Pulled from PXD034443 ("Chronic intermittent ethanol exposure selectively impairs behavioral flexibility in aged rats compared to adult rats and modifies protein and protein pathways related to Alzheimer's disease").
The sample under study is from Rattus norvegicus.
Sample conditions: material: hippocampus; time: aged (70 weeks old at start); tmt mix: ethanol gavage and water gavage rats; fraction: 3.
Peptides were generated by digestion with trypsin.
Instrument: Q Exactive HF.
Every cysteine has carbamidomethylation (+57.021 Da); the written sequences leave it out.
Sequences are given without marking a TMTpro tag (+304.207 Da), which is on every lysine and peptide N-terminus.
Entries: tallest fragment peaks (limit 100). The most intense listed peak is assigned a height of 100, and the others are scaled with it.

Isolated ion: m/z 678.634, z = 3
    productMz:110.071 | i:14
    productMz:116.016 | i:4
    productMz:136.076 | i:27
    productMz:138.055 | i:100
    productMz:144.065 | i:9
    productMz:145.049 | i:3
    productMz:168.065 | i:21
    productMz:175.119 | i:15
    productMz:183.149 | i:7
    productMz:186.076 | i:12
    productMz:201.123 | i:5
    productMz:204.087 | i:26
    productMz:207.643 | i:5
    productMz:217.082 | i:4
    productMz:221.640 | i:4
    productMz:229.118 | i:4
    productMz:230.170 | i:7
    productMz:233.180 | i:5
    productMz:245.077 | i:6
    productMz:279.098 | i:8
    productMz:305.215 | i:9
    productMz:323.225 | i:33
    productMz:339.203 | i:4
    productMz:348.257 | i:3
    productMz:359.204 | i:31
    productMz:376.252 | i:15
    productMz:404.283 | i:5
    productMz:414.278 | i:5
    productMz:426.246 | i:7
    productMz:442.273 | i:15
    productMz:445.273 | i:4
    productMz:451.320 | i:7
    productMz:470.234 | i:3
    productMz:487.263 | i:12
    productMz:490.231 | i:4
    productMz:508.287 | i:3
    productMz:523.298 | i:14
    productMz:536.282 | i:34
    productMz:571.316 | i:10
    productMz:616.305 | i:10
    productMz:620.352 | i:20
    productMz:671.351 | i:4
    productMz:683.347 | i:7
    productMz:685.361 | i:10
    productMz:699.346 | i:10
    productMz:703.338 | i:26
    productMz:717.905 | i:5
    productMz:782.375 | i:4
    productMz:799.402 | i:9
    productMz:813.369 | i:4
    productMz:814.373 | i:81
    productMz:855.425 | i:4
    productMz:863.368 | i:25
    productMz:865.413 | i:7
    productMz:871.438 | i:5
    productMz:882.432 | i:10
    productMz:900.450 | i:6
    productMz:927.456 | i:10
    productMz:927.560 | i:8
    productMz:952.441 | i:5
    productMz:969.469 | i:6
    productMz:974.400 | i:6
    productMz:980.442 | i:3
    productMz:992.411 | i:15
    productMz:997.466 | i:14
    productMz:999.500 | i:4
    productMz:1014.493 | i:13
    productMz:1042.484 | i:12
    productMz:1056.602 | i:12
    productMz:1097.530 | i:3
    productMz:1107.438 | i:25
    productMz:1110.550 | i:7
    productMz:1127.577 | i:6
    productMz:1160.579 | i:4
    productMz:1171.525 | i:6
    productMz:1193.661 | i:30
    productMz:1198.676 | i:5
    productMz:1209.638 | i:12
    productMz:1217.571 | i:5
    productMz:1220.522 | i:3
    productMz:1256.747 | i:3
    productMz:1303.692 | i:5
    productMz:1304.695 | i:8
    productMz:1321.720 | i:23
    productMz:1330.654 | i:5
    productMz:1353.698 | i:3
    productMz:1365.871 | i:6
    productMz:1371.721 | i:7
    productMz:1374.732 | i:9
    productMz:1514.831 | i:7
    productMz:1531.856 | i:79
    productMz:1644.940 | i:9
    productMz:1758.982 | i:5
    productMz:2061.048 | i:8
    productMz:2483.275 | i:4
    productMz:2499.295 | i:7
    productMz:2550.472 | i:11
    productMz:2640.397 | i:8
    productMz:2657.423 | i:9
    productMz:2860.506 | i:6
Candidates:
#1 ACYDIDECSEQPSR	99%
Modified residues: only the fixed ones | Chemical formula: C76[13C]7H129N21[15N]2O32S2 | Calculated mass: 2032.8791 Da | Explained intensity: 34% | Backbone bonds with an ion: 12 of 13 | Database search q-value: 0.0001 | Species: Rattus norvegicus | Observed mass: 2032.880 Da
Matched peaks: 175.119: y1; 359.204: y3; 487.263: y4; 616.305: y5; 703.338: y6; 863.368: y7; 992.411: y8; 1107.438: y9; 1220.522: y10; 376.252: b1; 536.282: b2; 699.346: b3; 814.373: b4; 927.456: b5; 1042.484: b6; 1171.525: b7; 470.234: y4-NH3; 974.400: y8-H2O; 348.257: a1; 508.287: a2; 671.351: a3; 1014.493: a6; 136.076: imm. Y; 305.215: tag ion